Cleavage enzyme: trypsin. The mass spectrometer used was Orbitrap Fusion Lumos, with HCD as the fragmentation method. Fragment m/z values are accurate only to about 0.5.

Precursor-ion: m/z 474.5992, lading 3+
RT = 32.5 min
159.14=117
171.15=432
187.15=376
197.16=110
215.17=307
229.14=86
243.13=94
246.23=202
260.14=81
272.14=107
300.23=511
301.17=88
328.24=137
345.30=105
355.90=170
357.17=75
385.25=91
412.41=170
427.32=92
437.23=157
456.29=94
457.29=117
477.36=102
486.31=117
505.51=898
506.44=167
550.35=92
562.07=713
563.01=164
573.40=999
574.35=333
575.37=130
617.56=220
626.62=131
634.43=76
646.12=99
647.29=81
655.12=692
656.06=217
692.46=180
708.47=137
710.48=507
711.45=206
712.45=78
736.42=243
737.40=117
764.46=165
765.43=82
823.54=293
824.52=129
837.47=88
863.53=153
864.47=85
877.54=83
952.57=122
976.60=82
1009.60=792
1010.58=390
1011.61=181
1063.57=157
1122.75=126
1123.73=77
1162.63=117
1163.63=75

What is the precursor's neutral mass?
It is 1420.776 Da, since (m/z − 1.00728) × 3 gives that value.

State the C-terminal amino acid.
Residue: lysine (K).

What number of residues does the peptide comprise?
13 residues in total.

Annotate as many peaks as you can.
171.15 is b2, 246.23 is y2, 272.14 is a3, 300.23 is b3 or b6^2, 328.24 is y3-17, 345.30 is y3, 355.90 is y6^2, 357.17 is b7^2, 385.25 is a4, 412.41 is y7^2, 437.23 is y12^3, 505.51 is y9^2, 562.07 is y10^2, 573.40 is y5, 574.35 is y5 isotope, 617.56 is y11-18^2, 626.62 is y11^2, 655.12 is y12^2, 710.48 is y6, 711.45 is y6 isotope, 712.45 is b7, 823.54 is y7, 824.52 is y7 isotope, 952.57 is y8, 1009.60 is y9, 1010.58 is y9 isotope, 1122.75 is y10, 1123.73 is y10 isotope

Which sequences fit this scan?
1. LGEIGEIHPMVVK, probability 0.99

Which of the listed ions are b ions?
b2 and b7.

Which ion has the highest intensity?
m/z 573.40: y5, the last 5 residues (PMVVK), charge 1+.

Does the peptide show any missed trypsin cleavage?
There are none.

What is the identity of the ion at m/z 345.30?
You are looking at y3 at m/z 345.30, which corresponds to the last 3 residues (VVK), charge 1+.